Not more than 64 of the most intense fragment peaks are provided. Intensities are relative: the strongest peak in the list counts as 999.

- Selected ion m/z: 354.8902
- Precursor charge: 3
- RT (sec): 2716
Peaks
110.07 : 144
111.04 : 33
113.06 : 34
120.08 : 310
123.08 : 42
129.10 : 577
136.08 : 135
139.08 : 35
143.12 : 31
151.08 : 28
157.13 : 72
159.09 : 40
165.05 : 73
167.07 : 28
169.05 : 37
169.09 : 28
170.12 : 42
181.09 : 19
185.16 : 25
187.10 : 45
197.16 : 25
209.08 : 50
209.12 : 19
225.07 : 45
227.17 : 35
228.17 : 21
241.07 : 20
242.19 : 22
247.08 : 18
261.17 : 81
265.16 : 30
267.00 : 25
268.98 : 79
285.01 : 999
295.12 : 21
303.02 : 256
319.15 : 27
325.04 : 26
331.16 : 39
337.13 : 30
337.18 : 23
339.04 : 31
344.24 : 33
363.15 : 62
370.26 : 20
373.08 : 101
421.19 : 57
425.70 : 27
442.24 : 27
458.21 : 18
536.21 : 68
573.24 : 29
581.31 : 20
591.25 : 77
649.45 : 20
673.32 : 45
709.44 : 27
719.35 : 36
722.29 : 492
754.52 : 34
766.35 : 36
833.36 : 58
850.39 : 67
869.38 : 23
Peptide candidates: no peptide assigned
Measured neutral mass: 1061.649 Da

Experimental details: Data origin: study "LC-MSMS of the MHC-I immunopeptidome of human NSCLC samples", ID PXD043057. The sample originates from Homo sapiens. Protease: none. Mass spectrometer used: orbitrap.